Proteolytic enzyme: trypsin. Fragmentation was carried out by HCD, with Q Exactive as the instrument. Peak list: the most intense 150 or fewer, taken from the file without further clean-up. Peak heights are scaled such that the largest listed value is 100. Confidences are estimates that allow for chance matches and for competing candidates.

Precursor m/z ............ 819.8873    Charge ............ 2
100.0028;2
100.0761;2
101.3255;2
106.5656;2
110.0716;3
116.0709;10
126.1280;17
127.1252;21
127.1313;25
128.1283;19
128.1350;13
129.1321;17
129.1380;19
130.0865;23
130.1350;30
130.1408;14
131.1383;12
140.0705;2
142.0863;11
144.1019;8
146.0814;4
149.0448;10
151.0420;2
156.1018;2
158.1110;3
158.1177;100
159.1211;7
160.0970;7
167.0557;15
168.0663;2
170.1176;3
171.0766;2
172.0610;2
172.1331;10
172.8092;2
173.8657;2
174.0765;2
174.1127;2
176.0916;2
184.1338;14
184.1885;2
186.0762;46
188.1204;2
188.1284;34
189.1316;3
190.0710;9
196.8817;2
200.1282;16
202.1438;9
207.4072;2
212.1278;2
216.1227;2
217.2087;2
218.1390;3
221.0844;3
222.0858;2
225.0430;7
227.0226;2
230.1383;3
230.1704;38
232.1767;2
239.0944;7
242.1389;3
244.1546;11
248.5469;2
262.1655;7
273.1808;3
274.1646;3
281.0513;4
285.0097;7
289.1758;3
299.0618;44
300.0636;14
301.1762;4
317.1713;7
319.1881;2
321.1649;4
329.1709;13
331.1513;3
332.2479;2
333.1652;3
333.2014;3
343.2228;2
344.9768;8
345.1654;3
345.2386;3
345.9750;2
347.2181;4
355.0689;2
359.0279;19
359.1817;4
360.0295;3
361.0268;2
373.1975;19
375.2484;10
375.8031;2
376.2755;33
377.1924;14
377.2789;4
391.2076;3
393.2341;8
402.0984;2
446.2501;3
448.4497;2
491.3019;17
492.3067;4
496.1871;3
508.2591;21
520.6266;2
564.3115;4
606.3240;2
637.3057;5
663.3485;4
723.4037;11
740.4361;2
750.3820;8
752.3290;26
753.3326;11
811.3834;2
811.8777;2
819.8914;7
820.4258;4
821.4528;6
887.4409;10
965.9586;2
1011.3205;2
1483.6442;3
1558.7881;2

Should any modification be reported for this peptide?
Yes, as follows: a TMT 6/10/11-plex tag on the N-terminus and a TMT 6/10/11-plex tag on K10.

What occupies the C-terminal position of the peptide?
K = lysine.

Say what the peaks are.
y1 376.2755 | y2 491.3019 | y3 606.3240 | y4 663.3485 | y5 750.3820 | y6 887.4409 | b1 393.2341 | b2 508.2591 | b3 637.3057 | b4 752.3290 | immonium H 110.0716 | whole tag 230.1704 | reporter ion 126.1280 | reporter ion 127.1252 | reporter ion 127.1313 | reporter ion 128.1283 | reporter ion 128.1350 | reporter ion 129.1321 | reporter ion 129.1380 | reporter ion 130.1350 | reporter ion 130.1408 | reporter ion 131.1383 | y1 13C 377.2789 | y2 13C 492.3067 | b4 13C 753.3326

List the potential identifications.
{"(+229.16)-YDEDHSGDDK(+229.16)": "very strong, 99%"}

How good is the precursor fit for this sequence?
Theory gives m/z 819.8860; the error is then +1.6 ppm.

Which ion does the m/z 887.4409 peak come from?
The signal at m/z 887.4409 is annotated y6: the last 6 residues (HSGDDK), charge 1+.

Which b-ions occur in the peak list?
b1, b2, b3 and b4.

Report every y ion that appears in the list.
y1, y2, y3, y4, y5 and y6.